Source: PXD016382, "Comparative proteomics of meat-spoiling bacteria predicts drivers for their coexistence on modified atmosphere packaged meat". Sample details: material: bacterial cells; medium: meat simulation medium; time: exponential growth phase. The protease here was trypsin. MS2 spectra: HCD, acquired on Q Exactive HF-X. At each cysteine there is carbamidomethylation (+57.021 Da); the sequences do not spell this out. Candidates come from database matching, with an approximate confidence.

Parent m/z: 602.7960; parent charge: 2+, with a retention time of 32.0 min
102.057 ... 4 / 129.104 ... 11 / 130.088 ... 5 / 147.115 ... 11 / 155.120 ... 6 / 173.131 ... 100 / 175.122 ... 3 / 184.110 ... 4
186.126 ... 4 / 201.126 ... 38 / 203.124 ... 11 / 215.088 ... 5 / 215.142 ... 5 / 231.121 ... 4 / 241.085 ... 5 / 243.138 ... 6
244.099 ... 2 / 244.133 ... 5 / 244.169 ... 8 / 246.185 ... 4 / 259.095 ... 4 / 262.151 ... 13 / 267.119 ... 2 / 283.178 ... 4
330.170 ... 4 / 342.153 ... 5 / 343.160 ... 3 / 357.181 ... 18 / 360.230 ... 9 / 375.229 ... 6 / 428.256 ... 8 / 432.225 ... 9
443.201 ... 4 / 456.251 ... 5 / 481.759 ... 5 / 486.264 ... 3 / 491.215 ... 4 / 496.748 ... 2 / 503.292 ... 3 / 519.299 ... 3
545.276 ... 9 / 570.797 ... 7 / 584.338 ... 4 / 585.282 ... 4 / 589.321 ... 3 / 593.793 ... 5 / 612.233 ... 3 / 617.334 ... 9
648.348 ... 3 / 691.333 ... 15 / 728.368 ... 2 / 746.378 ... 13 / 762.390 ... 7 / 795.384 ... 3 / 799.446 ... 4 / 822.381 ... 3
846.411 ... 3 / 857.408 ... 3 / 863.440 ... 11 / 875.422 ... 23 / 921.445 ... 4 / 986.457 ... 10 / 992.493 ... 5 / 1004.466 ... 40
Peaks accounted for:
mz,ion
173.131,a(2)
1004.466,y(8)
201.126,b(2)
875.422,y(7)
357.181,internal QLD
746.378,y(6)
147.115,y(1)
129.104,y(1)-H2O
986.457,y(8)-H2O
617.334,y(5)
375.229,y(3)
243.138,internal LE
244.133,y(2)-H2O
241.085,internal EE-H2O
130.088,y(1)-NH3
593.793,p-H2O 2+
215.142,internal LE-CO
102.057,imm(E)
330.170,b(3)
259.095,internal EE
503.292,y(4)
486.264,y(4)-NH3
857.408,y(7)-H2O
728.368,y(6)-H2O
Peptide matches:
  SLEEENQLDK: high
Mods: none
Formula: C49H81N13O22
Calculated monoisotopic mass: 1203.5619 Da
Intensity explained: 61%
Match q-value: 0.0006
Neutral mass: 1203.577 Da
Stretches of unproven order: S1-L2, L8-D9